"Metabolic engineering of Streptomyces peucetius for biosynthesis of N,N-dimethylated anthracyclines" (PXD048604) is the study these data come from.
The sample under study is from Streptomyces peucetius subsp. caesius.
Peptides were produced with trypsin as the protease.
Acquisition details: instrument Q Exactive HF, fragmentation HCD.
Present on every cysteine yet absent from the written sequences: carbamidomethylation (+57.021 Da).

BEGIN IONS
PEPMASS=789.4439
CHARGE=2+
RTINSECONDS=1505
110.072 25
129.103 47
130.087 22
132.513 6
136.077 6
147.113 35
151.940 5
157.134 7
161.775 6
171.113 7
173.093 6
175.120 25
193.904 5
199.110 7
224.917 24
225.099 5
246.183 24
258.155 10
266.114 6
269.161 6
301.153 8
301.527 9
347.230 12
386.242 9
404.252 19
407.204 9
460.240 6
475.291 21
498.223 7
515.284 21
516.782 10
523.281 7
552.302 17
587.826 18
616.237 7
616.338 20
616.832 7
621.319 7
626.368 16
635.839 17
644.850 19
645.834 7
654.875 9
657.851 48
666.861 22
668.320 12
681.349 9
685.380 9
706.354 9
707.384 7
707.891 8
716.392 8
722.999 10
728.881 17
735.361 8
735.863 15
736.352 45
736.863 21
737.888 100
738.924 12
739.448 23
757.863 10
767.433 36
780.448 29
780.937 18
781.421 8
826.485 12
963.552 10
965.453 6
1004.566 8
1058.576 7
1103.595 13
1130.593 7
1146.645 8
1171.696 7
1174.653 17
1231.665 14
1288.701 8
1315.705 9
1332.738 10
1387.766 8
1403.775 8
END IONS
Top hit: TPAHIRENLAAGTVK
Probability correct: 0.99
Modified residues: none
Chemical formula: C68H116N22O21
Mass error: +3.0 ppm
Cleavages seen: 12 of 14
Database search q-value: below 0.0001
Observed mass: 1576.873 Da
Fragment ions:
147.113 → y1
246.183 → y2
347.230 → y3
404.252 → y4
475.291 → y5
1058.576 → y10
1171.696 → y11
654.875 → y12(2+)
738.924 → y14(2+)
199.110 → b2
407.204 → b4
460.240 → b8(2+)
516.782 → b9(2+)
1103.595 → b10
552.302 → b10(2+)
1174.653 → b11
587.826 → b11(2+)
1231.665 → b12
616.338 → b12(2+)
666.861 → b13(2+)
716.392 → b14(2+)
129.103 → y1-H2O
130.087 → y1-NH3
386.242 → y4-H2O
657.851 → b13-H2O(2+)
707.384 → b14-H2O(2+)
171.113 → a2
1146.645 → a11
780.448 → precursor-H2O(2+)
780.937 → precursor-NH3(2+)
301.153 → AAGT internal
110.072 → immonium H
707.891 → b14-H2O(2+) isotope